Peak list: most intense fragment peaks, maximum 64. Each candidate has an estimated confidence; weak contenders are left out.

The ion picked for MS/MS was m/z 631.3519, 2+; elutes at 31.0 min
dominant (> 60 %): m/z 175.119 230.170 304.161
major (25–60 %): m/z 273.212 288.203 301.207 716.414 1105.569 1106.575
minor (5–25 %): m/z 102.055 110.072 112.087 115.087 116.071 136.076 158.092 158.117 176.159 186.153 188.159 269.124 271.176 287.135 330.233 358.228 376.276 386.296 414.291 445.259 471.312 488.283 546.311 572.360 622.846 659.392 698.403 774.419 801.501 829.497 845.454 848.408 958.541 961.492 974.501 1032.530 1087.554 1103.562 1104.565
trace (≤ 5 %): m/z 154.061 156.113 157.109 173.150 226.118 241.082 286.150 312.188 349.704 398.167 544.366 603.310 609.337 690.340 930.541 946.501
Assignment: [TMT6plex]-ALGTSGLEER [0.99]
Modifications: a TMT 6/10/11-plex tag on the N-terminus
Elemental formula: C50[13C]4H93N14[15N]O19
Precursor error: +1.2 ppm
Matched intensity: 62%
Backbone bonds with an ion: 9 of 9
From protein: Acidic amino acid decarboxylase GADL1 (Gadl1, Q80WP8)
Location: 428-437
Organism: Mus musculus
Precursor neutral mass: 1260.689 Da
Marked peaks: 175.119: y1, 304.161: y2, 603.310: y5, 690.340: y6, 848.408: y8, 961.492: y9, 301.207: b1, 414.291: b2, 471.312: b3, 572.360: b4, 659.392: b5, 716.414: b6, 829.497: b7, 958.541: b8, 157.109: y1-H2O, 158.092: y1-NH3, 286.150: y2-H2O, 287.135: y2-NH3, 698.403: b6-H2O, 273.212: a1, 386.296: a2, 544.366: a4, 801.501: a7, 930.541: a8, 102.055: Imm-E, 112.087: Imm-R-NH3, 230.170: cleaved tag

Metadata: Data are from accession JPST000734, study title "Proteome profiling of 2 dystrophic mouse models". The sample was prepared from Mus musculus. Sample conditions: strain: C57BL/6 background; material: tibialis anterior muscle; health: mixed: healthy and Duchenne muscular dystrophy models; multiplexed genotypes: wild type, mdx, mdx52 (3 mice each); fraction: IEF fraction 52. The enzyme used for digestion was trypsin. Instrument used: Q Exactive. Fragmentation used: HCD.